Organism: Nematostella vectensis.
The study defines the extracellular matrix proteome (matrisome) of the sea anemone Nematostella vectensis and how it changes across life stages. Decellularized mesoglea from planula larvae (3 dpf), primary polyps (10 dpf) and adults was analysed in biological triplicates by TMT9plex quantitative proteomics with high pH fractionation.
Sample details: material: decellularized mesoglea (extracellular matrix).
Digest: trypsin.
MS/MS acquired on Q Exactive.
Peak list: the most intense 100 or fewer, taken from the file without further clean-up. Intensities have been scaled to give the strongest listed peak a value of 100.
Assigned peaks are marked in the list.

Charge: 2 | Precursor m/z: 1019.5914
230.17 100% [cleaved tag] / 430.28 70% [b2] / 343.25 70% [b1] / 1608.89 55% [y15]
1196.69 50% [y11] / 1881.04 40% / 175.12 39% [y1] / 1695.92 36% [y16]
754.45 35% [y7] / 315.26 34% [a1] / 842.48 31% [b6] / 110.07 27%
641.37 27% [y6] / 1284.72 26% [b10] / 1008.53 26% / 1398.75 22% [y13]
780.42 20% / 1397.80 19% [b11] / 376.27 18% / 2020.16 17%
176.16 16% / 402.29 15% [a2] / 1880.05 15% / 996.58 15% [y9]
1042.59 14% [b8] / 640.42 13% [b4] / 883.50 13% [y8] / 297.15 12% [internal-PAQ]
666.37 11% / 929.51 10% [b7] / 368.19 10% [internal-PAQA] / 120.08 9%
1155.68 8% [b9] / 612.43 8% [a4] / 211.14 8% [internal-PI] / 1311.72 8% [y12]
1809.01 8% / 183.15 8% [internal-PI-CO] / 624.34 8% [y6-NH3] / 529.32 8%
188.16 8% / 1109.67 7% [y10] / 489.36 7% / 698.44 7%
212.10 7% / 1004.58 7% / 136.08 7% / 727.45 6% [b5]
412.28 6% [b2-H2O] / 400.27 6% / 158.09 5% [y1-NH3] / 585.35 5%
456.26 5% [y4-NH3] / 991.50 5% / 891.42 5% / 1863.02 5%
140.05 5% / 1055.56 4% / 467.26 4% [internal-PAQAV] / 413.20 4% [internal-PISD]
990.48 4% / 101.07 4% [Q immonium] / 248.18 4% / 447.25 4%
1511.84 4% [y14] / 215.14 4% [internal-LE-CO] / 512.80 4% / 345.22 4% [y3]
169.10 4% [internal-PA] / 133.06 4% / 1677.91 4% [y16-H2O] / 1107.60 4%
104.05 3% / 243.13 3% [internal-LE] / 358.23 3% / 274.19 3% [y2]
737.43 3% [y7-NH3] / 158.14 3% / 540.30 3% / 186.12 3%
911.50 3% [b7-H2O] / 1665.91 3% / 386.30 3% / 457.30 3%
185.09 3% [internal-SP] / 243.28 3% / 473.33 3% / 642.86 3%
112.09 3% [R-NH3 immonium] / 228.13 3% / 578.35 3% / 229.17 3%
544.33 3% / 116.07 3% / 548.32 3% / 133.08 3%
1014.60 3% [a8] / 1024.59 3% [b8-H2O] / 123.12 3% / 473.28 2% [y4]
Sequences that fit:
1. [TMT6plex]-LSPISDSLLELPAQAVR 99%
PTMs: a TMT 6/10/11-plex tag on the N-terminus; Elemental formula: C88[13C]4H157N22[15N]O28; Error: +0.5 ppm; Intensity explained: 70%; Backbone bonds with an ion: 15 of 16; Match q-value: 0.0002; From protein: Tudor domain-containing protein (NEMVEDRAFT_v1g245679, A7SJJ0); Position in protein: 2530-2546; Neutral mass: 2037.168 Da